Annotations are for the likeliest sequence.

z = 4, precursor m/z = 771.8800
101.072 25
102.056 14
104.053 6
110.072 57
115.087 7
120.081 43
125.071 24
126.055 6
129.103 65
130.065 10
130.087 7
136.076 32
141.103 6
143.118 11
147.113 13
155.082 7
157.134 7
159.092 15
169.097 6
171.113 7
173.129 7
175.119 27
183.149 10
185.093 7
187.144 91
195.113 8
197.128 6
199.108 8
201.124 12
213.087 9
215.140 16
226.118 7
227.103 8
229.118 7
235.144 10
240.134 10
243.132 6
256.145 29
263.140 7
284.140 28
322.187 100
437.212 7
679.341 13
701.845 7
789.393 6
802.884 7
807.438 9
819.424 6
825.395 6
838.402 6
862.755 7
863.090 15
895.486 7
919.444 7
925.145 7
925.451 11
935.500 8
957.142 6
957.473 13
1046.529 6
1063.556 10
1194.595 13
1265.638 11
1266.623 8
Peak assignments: 175.119 is y1+ +R | 322.187 is y2+ +F | 437.212 is y3+ +D | 679.341 is y5+ +LE | 807.438 is y6+ +K | 935.500 is y7+ +Q | 1063.556 is y8+ +Q | 1194.595 is y9+ +M | 1265.638 is y10+ +A | 701.845 is y11++ +H | 825.395 is y20+++ | 863.090 is y21+++ +L | 957.473 is y23+++ +PW | 215.140 is b2+ +TI | 1046.529 is y8-NH3+ | 197.128 is b2-H2O+ | 838.402 is b7-NH3+ | 187.144 is a2+ | 199.108 is internal PE-CO | 227.103 is internal PE | 256.145 is internal PW-CO | 284.140 is internal PW | 101.072 is immonium Q | 102.056 is immonium E | 104.053 is immonium M | 110.072 is immonium H | 120.081 is immonium F | 159.092 is immonium W
Possible identities:
#1 TIPWLEN(+0.98)RVPENTMHAMQQKLEDFR (confidence 0.55)
#2 TIPWLENRVPEN(+0.98)TMHAMQQKLEDFR (confidence 0.40)
Protein match: Alpha-actinin-1 (ACTN1, P12814)
Protein's organism: Homo sapiens
Neutral mass: 3083.491 Da

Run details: This sample is of Homo sapiens origin. Proteins were digested with trypsin. For these spectra the fragmentation method was HCD.